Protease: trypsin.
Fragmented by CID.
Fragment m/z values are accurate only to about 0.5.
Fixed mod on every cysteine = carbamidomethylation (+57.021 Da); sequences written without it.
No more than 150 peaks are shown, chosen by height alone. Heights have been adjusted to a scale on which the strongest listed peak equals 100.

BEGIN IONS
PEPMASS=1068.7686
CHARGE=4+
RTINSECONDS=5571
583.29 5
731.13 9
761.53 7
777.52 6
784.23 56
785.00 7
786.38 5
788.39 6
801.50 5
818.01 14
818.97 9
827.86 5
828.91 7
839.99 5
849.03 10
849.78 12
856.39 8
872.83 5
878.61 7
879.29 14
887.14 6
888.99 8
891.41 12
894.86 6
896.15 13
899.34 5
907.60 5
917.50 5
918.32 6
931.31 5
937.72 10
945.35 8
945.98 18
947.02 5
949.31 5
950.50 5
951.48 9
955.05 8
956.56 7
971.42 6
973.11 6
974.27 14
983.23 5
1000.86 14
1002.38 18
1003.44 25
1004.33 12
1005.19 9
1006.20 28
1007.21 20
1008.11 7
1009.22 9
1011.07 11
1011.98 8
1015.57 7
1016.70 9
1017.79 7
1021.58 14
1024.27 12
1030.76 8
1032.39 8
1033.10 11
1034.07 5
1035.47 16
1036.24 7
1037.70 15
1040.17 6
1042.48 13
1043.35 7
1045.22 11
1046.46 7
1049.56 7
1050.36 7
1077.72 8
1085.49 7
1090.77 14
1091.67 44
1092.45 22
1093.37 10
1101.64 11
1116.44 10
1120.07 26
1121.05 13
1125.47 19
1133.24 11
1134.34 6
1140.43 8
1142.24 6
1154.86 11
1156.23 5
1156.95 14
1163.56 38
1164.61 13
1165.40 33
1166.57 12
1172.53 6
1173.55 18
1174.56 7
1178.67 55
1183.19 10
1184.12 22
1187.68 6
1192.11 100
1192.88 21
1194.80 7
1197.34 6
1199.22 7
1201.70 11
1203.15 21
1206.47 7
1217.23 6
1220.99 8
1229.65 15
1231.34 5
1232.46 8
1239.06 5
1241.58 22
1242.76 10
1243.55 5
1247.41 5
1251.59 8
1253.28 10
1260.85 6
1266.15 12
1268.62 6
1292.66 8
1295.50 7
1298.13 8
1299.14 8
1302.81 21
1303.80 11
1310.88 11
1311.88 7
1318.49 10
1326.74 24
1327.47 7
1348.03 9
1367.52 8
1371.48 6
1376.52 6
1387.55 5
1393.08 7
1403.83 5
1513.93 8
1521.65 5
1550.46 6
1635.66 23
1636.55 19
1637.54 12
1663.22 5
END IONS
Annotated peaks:
| m/z | ion |
|---|---|
| 583.29 | y5 |
| 856.39 | y8 |
| 1201.70 | y11 |
| 818.01 | y15(2+) |
| 1120.07 | y20(2+) |
| 1163.56 | y21(2+) |
| 1192.11 | y22(2+) |
| 1241.58 | y23(2+) |
| 1298.13 | y24(2+) |
| 1326.74 | y25(2+) |
| 1521.65 | b14 |
| 896.15 | b17(2+) |
| 974.27 | b19(2+) |
| 951.48 | y9-18 |
Best candidate: ITAEEATKSSYLNIVGLVGSIDNDFCGTDMTIGTDSALHR
Match confidence: strong
Mods: only the fixed ones
Monoisotopic mass: 4271.0362 Da
Bonds covered: 11 of 39
Measured neutral mass: 4271.045 Da
Order not fixed by the main ion series: I1-I14, I21-F25, C26-D29, M30-I32, G33-D35, S36-R40